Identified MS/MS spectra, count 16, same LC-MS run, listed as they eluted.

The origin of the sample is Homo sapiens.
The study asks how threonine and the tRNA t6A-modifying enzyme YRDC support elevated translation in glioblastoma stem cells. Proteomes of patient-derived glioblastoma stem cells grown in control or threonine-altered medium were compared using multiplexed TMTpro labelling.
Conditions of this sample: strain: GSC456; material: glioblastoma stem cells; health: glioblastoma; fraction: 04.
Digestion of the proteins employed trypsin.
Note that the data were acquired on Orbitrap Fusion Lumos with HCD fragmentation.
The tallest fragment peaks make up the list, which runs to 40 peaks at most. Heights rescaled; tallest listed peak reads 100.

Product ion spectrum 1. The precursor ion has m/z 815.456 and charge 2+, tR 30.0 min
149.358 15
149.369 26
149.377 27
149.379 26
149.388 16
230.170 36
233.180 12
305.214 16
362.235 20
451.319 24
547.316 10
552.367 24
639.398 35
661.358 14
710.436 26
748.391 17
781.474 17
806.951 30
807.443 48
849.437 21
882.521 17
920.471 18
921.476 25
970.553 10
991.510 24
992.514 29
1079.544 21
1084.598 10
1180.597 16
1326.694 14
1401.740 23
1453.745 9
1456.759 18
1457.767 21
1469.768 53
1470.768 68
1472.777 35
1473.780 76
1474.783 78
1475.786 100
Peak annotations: 305.21 cleaved tag, 362.24 b1, 451.32 y1, 547.32 b3, 552.37 y2, 639.40 y3, 661.36 b4, 710.44 y4, 748.39 b5, 781.47 y5, 849.44 b6, 882.52 y6, 920.47 b7, 991.51 b8, 992.51 b8 M+1
Sequence: (tmtpro)-GGQNSTAASTK(tmtpro) (prob. 0.99)
Backbone bonds with an ion: 9 of 10
Taxon: Homo sapiens

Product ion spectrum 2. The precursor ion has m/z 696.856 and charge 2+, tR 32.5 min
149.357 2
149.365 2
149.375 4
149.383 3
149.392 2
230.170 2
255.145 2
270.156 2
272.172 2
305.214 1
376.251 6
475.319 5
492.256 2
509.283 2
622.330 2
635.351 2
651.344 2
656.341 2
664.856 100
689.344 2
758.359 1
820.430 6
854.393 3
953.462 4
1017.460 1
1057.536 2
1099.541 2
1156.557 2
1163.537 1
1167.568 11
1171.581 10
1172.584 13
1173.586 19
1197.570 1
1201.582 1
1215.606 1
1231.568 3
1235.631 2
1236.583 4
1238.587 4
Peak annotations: 255.15 y2-NH3, 272.17 y2, 305.21 cleaved tag, 376.25 b1, 475.32 b2, 509.28 y5-CH4SO, 635.35 b3, 664.86 prec-CH4SO^2+, 758.36 y7, 820.43 b5, 854.39 y8-CH4SO, 953.46 y9-CH4SO, 1017.46 y9, 1057.54 b8-CH4SO
Sequence: (tmtpro)-AVC(cam)GQPGM(ox)PR (prob. 0.90)
Backbone bonds with an ion: 5 of 9
Taxon: Homo sapiens

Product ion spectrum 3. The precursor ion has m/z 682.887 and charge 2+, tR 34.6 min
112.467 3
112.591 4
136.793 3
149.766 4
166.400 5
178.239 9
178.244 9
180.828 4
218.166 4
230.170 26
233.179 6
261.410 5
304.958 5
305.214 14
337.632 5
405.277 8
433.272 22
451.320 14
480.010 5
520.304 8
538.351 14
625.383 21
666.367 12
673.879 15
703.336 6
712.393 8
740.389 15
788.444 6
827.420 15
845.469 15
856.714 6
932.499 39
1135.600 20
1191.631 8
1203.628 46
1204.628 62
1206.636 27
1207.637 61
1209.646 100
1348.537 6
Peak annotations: 305.21 cleaved tag, 405.28 a1, 433.27 b1, 451.32 y1, 520.30 b2, 538.35 y2, 625.38 y3, 673.88 prec-H2O^2+, 712.39 a4, 740.39 b4, 788.44 y4, 827.42 b5, 845.47 y5, 932.50 y6
Sequence: (tmtpro)-QSGYSSK(tmtpro) (prob. 0.99)
Backbone bonds with an ion: 6 of 6
Taxon: Homo sapiens

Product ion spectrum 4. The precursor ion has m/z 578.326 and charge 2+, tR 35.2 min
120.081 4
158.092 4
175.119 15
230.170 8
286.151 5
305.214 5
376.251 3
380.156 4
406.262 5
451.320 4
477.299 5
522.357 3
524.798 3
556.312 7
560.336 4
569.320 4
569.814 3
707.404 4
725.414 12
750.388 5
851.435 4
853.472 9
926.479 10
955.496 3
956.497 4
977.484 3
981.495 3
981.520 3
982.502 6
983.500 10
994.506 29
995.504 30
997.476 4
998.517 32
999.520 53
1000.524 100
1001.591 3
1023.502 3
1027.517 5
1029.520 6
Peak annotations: 120.08 imm. F, 158.09 y1-NH3, 175.12 y1, 286.15 y2-NH3, 305.21 cleaved tag, 406.26 b1, 477.30 b2, 560.34 b3-H2O, 569.32 prec-H2O^2+, 569.81 prec-NH3^2+, 707.40 b4-H2O, 725.41 b4, 750.39 y6, 853.47 b5
Sequence: (tmtpro)-TATFQQR (prob. 0.99)
Backbone bonds with an ion: 5 of 6
Taxon: Homo sapiens

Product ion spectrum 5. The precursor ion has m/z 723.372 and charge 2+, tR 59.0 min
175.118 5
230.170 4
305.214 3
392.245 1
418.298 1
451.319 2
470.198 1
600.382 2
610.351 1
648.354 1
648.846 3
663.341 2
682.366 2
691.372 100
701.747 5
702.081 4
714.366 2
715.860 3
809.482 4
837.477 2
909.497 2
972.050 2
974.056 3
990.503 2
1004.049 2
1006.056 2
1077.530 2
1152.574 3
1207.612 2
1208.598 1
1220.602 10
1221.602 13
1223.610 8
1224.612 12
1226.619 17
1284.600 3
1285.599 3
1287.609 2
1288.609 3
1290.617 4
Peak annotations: 175.12 y1, 305.21 cleaved tag, 392.25 b1, 610.35 b3, 691.37 prec-CH4SO^2+, 714.37 prec-H2O^2+, 809.48 a5, 837.48 b5, 990.50 y9-CH4SO
Sequence: (tmtpro)-SAFNIM(ox)SAER (prob. 0.90)
Backbone bonds with an ion: 4 of 9
Taxon: Homo sapiens

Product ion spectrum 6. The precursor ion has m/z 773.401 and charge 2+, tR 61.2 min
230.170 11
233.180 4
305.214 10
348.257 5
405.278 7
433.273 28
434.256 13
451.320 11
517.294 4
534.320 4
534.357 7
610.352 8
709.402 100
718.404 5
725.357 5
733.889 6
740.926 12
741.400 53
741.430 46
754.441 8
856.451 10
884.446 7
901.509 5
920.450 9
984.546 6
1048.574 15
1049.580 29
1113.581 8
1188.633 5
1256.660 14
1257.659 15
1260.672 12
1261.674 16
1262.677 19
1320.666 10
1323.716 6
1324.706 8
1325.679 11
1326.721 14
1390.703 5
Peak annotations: 305.21 cleaved tag, 434.26 b1, 451.32 y1, 517.29 b2-CH4SO, 534.36 y2-CH4SO, 741.40 prec-CH4SO^2+, 754.44 y4-CH4SO, 884.45 b5-CH4SO, 901.51 y5-CH4SO
Sequence: (tmtpro)-EM(ox)FGYM(ox)K(tmtpro) (prob. 0.90)
Backbone bonds with an ion: 2 of 6

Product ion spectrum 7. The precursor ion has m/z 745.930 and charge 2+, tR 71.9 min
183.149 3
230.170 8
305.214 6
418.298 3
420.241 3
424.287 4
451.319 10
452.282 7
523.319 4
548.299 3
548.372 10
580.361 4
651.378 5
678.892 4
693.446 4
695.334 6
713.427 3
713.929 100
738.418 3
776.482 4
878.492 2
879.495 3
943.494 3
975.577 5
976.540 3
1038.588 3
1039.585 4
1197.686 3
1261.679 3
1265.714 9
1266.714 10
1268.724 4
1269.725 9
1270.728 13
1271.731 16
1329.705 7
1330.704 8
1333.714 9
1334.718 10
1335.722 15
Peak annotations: 305.21 cleaved tag, 424.29 a1, 451.32 y1, 452.28 b1, 523.32 b2, 580.36 y2, 651.38 b3, 693.45 y3, 713.93 prec-CH4SO^2+, 776.48 y4-CH4SO, 975.58 y6-CH4SO, 976.54 b6-CH4SO, 1039.59 y6
Sequence: (tmtpro)-FAQM(ox)LEK(tmtpro) (prob. 0.90)
Backbone bonds with an ion: 6 of 6
Taxon: Homo sapiens

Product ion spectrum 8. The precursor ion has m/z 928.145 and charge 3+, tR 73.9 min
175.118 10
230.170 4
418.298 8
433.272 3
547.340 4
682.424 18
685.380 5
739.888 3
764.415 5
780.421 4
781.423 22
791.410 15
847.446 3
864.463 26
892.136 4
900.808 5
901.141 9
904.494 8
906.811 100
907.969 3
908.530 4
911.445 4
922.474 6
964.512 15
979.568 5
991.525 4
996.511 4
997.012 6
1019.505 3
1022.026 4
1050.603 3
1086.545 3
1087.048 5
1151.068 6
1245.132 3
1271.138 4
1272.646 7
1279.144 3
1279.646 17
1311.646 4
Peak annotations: 175.12 y1, 418.30 b1, 547.34 b2, 682.42 y6, 685.38 y13^2+, 791.41 b4, 904.49 b5, 906.81 prec-CH4SO^3+, 908.53 y8-NH3, 922.47 prec-NH3^3+, 964.51 y19-CH4SO^2+, 979.57 y9-NH3, 991.53 b6, 996.51 y19^2+, 997.01 y19^2+ M+1, 1050.60 y10-NH3
Sequence: (tmtpro)-LEEDISSSM(ox)TNSTAASRPPVTLR (prob. 0.90)
Backbone bonds with an ion: 8 of 22
Taxon: Homo sapiens

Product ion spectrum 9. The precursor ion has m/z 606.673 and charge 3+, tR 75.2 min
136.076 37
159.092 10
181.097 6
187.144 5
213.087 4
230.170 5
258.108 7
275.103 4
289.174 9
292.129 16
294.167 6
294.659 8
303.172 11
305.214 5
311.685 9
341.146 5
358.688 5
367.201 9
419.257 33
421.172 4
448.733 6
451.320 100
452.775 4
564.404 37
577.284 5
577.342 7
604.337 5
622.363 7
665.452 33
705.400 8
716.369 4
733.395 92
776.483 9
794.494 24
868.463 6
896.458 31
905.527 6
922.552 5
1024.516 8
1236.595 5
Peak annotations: 136.08 imm. Y, 159.09 imm. W, 258.11 internal-QE, 292.13 internal-QY, 305.21 cleaved tag, 419.26 b1, 421.17 internal-YQE, 451.32 y1, 452.78 y5-H2O^2+, 564.40 y2, 577.34 a2, 665.45 y3, 705.40 a3, 716.37 b3-NH3, 733.40 b3, 776.48 y4-H2O, 794.49 y4, 868.46 a4, 896.46 b4, 905.53 y5-NH3, 922.55 y5, 1024.52 b5, 1236.60 b7-H2O
Sequence: (tmtpro)-NWQYQETIK(tmtpro) (prob. 0.99)
Backbone bonds with an ion: 7 of 8
Taxon: Homo sapiens

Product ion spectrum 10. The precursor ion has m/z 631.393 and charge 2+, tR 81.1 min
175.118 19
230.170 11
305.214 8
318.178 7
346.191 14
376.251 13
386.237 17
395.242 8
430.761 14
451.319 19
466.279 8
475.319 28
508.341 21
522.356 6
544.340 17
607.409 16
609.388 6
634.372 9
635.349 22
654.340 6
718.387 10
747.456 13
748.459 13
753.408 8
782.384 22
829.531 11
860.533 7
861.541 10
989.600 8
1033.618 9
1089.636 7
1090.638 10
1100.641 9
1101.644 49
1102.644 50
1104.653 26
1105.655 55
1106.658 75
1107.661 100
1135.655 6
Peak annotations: 175.12 y1, 305.21 cleaved tag, 634.37 b3, 747.46 b4, 860.53 b5
Sequence: (tmtpro)-ESLLLQVR (prob. 0.90)
Backbone bonds with an ion: 4 of 7
Taxon: Homo sapiens

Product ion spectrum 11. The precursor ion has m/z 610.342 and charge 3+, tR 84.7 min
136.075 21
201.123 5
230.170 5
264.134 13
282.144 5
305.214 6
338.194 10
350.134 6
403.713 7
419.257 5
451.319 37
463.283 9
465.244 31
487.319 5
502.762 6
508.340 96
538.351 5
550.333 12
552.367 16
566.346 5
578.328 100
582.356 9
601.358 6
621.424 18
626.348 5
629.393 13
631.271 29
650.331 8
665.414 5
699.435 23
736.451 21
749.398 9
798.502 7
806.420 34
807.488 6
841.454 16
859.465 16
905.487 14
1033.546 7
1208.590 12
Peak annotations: 136.08 imm. Y, 264.13 internal-PPS-H2O, 282.14 internal-PPS, 305.21 cleaved tag, 350.13 internal-YAD, 451.32 y1, 465.24 b1, 508.34 y2, 550.33 a2, 578.33 b2, 621.42 y3, 626.35 y9^2+, 631.27 internal-PPSYAD, 736.45 y4, 807.49 y5, 841.45 b5-H2O, 859.47 b5, 1208.59 b8
Sequence: (tmtpro)-C(cam)IPPSYADLGK(tmtpro) (prob. 0.99)
Backbone bonds with an ion: 8 of 10
Taxon: Homo sapiens

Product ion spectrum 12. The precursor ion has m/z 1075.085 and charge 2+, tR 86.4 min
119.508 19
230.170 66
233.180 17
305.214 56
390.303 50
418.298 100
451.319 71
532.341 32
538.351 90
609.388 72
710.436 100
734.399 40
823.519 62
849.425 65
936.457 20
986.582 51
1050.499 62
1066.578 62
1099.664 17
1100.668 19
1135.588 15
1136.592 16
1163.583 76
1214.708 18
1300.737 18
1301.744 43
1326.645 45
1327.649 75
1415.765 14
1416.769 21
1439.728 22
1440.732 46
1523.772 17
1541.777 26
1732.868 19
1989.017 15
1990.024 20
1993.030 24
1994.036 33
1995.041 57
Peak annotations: 305.21 cleaved tag, 390.30 a1, 418.30 b1, 451.32 y1, 532.34 b2, 538.35 y2, 609.39 y3, 710.44 y4, 734.40 b4, 823.52 y5, 849.43 b5, 936.46 b6, 986.58 y6, 1050.50 b7, 1066.58 prec-NH3^2+, 1099.66 y7, 1100.67 y7 M+1, 1135.59 a8, 1136.59 a8 M+1, 1163.58 b8, 1300.74 y9, 1326.65 b9, 1415.77 y10, 1416.77 y10 M+1, 1439.73 b10
Sequence: (tmtpro)-INSDDSNLYLTASK(tmtpro) (prob. 0.99)
Backbone bonds with an ion: 12 of 13
Taxon: Homo sapiens

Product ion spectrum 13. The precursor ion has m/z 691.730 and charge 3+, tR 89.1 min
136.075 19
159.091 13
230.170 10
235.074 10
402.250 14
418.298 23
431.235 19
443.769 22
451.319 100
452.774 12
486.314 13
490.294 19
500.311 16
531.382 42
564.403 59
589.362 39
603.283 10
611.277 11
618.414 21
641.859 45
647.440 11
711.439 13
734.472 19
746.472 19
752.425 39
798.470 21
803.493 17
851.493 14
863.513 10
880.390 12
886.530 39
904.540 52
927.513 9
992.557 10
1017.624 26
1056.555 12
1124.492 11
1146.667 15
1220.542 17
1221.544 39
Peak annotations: 235.07 internal-SM(ox), 418.30 b1, 451.32 y1, 531.38 b2, 564.40 y2, 618.41 b3, 647.44 y3-CH4SO, 711.44 y3, 734.47 y4-CH4SO, 746.47 b4, 798.47 y4, 803.49 b5, 863.51 y5-CH4SO, 886.53 b6-H2O, 904.54 b6, 927.51 y5, 992.56 y6-CH4SO, 1017.62 b7, 1056.56 y6, 1146.67 b8
Sequence: (tmtpro)-LISQGTIEESM(ox)LK(tmtpro) (prob. 0.99)
Backbone bonds with an ion: 12 of 12
Taxon: Homo sapiens

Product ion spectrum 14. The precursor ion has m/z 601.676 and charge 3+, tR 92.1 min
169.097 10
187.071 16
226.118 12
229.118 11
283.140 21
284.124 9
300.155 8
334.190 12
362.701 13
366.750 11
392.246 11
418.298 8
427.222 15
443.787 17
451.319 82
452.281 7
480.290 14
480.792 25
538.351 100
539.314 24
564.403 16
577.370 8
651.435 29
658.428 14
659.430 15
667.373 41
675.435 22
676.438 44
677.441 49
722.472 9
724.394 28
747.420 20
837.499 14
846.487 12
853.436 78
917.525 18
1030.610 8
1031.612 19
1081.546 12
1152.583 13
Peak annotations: 187.07 internal-GE, 229.12 internal-ID, 300.16 internal-GEI, 392.25 b1, 451.32 y1, 538.35 y2, 539.31 b2, 651.44 y3, 667.37 b3, 722.47 y4, 724.39 b4, 837.50 y5, 853.44 b5, 1081.55 b7, 1152.58 b8
Sequence: (tmtpro)-SFQGEIDALSK(tmtpro) (prob. 0.99)
Backbone bonds with an ion: 10 of 10
Taxon: Homo sapiens

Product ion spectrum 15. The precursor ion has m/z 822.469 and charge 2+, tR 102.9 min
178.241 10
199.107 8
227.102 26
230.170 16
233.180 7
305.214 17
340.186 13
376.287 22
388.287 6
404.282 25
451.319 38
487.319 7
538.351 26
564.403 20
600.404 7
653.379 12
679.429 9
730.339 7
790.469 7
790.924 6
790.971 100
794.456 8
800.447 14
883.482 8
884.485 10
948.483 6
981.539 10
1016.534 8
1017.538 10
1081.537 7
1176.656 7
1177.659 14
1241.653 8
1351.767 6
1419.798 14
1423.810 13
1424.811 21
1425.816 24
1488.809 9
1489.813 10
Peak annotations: 305.21 cleaved tag, 376.29 a1, 404.28 b1, 451.32 y1, 487.32 b2-CH4SO, 564.40 y2, 600.40 b3-CH4SO, 679.43 y3, 790.47 prec-CH4SO^2+, 794.46 y4, 1016.53 b6-CH4SO, 1017.54 b6-CH4SO M+1, 1176.66 y7-CH4SO
Sequence: (tmtpro)-VM(ox)IWDDLK(tmtpro) (prob. 0.99)
Backbone bonds with an ion: 5 of 7
Taxon: Homo sapiens

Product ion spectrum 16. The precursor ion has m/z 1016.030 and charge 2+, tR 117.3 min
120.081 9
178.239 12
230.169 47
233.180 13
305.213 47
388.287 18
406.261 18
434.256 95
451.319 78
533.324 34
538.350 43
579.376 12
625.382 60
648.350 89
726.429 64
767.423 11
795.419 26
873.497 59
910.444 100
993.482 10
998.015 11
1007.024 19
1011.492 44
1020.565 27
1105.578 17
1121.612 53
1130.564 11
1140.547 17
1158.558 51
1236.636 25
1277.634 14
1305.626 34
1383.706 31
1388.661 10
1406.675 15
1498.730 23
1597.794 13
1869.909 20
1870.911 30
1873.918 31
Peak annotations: 120.08 imm. F, 305.21 cleaved tag, 406.26 a1, 434.26 b1, 451.32 y1, 533.32 b2, 538.35 y2, 625.38 y3, 648.35 b3, 726.43 y4, 767.42 a4, 795.42 b4, 873.50 y5, 910.44 b5, 993.48 b6-H2O, 1007.02 prec-H2O^2+, 1011.49 b6, 1020.57 y6, 1121.61 y7, 1130.56 a7, 1140.55 b7-H2O, 1158.56 b7, 1236.64 y8, 1277.63 a8, 1305.63 b8, 1383.71 y9, 1388.66 b9-H2O, 1406.68 b9, 1498.73 y10, 1597.79 y11
Sequence: (tmtpro)-EVDFDTFFTSSK(tmtpro) (prob. 0.99)
Backbone bonds with an ion: 11 of 11
Taxon: Homo sapiens